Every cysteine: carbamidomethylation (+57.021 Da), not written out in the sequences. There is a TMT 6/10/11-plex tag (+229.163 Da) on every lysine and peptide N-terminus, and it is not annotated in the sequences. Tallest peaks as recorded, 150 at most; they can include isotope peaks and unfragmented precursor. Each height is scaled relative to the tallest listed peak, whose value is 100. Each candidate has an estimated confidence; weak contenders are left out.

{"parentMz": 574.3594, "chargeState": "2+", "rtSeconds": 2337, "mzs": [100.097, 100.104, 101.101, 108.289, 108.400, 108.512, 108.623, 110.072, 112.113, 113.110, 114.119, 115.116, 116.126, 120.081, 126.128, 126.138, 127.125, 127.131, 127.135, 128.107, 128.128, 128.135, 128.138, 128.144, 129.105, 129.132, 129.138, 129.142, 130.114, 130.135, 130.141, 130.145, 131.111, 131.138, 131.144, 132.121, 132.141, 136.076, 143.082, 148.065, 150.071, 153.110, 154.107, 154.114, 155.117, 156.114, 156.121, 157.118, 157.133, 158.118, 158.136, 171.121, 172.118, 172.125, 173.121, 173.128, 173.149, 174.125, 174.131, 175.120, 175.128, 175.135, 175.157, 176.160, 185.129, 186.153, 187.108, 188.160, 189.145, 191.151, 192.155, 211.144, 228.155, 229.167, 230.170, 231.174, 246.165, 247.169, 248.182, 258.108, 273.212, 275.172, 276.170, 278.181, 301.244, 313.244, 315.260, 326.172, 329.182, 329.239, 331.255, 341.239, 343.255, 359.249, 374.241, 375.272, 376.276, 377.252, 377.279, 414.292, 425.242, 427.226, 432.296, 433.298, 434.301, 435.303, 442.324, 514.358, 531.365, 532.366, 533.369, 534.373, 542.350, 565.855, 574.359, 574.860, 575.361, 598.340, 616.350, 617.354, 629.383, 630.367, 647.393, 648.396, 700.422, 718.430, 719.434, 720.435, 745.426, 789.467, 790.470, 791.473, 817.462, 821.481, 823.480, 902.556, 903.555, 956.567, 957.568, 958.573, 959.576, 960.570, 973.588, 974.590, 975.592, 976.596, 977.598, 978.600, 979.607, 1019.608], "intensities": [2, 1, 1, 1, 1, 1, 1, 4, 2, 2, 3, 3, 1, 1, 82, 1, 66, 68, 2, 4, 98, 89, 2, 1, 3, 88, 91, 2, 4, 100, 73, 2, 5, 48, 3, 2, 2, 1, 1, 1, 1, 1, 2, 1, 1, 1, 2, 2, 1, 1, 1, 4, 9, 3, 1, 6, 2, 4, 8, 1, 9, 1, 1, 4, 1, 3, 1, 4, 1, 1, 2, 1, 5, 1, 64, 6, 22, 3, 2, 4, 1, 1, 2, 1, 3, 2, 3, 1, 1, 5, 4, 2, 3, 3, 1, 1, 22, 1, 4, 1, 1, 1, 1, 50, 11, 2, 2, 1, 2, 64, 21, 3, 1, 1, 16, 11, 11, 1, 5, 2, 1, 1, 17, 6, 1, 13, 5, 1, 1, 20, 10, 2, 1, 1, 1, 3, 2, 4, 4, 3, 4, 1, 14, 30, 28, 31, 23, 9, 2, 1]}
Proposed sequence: VTADVGK
ID confidence: 0.99
Modified residues: only the fixed ones
Elemental formula: C45[13C]8H92N10[15N]2O15
Monoisotopic mass: 1146.7014 Da
Precursor mass error: +2.5 ppm
Bond coverage: 6 of 6
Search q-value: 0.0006
Measured neutral mass: 1146.704 Da
Fragment ions:
126.128 tag reporter
127.125 tag reporter
127.131 tag reporter
127.135 tag reporter
128.128 tag reporter
128.135 tag reporter
128.138 tag reporter
129.132 tag reporter
129.138 tag reporter
129.142 tag reporter
130.135 tag reporter
130.141 tag reporter
130.145 tag reporter
131.138 tag reporter
131.144 tag reporter
132.141 tag reporter+i
230.170 whole tag
231.174 whole tag+i
301.244 a1
329.239 b1
359.249 y1-NH3
376.276 y1
377.279 y1+i
433.298 y2
434.301 y2+i
435.303 y2+2i
514.358 y3-H2O
532.366 y3
533.369 y3+i
534.373 y3+2i
574.359 precursor^2
574.860 precursor^2+i
575.361 precursor^2+2i
598.340 b4-H2O
616.350 b4
617.354 b4+i
629.383 y4-H2O
630.367 y4-NH3
647.393 y4
648.396 y4+i
700.422 y5-H2O
718.430 y5
719.434 y5+i
720.435 y5+2i

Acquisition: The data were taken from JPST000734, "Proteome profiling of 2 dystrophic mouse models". Sample source (organism): Mus musculus. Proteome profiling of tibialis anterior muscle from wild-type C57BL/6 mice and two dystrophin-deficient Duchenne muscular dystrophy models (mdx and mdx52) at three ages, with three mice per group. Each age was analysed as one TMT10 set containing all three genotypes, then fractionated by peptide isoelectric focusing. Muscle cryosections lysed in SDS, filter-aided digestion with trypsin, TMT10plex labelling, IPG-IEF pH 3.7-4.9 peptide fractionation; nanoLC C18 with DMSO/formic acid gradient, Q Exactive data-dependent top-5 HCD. Sample conditions: strain: C57BL/6 background; material: tibialis anterior muscle; health: mixed: healthy and Duchenne muscular dystrophy models; time: 16 weeks of age; multiplexed genotypes: wild type, mdx, mdx52 (3 mice each); fraction: IEF fraction 60. Peptides were generated by digestion with trypsin. Instrument: Q Exactive (fragmentation by HCD).